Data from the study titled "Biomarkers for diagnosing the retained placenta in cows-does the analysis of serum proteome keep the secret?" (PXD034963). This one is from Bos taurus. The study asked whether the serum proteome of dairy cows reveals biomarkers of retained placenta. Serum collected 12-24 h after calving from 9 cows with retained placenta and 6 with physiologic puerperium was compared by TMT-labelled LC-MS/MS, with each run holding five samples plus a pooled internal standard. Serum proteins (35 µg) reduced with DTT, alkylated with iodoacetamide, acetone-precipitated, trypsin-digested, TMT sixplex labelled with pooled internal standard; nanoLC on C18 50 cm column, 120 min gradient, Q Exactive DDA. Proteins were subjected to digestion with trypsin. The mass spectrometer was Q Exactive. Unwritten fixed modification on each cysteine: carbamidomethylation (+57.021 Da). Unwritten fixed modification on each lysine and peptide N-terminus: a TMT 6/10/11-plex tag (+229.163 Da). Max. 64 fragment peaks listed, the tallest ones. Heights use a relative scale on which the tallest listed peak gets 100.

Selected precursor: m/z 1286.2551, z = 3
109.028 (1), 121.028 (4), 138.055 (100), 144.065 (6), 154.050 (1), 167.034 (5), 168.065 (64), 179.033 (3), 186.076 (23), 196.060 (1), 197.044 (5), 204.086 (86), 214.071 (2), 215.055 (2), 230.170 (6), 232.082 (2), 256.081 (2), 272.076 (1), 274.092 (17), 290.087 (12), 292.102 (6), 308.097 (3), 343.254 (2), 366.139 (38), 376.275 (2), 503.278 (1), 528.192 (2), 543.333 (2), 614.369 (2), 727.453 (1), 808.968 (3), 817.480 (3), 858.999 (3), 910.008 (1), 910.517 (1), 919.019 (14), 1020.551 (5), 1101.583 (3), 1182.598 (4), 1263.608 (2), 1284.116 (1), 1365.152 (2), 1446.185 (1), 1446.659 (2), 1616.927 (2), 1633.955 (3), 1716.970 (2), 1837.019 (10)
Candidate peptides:
#1 LAEALTTSQN[Glycan:HexNAc4Hex5NeuAc1NeuGc1]K isolated at M+2 0.90
Modified residues: an N-glycan of composition HexNAc4Hex5NeuAc1NeuGc1 on N10
Calculated mass: 3853.7126 Da
Share of listed intensity explained: 89%
Bond coverage: 5 of 10
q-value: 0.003
Species: Bos taurus
Precursor neutral mass: 3855.743 Da (M+2 peak)
Peaks accounted for: 376.275 (y1), 343.254 (b1), 543.333 (b3), 614.369 (b4), 727.453 (b5), 138.055 (oxonium HexNAc fragment), 144.065 (oxonium HexNAc fragment), 168.065 (oxonium HexNAc-2H2O), 186.076 (oxonium HexNAc-H2O), 204.086 (oxonium HexNAc), 274.092 (oxonium NeuAc-H2O), 290.087 (oxonium NeuGc-H2O), 292.102 (oxonium NeuAc), 308.097 (oxonium NeuGc), 366.139 (oxonium HexHexNAc), 528.192 (oxonium Hex2HexNAc), 817.480 (Y0(2+)), 919.019 (Y1(2+)), 1020.551 (Y2(2+)), 1101.583 (Y3(2+)), 1633.955 (Y0), 1837.019 (Y1), 230.170 (intact tag)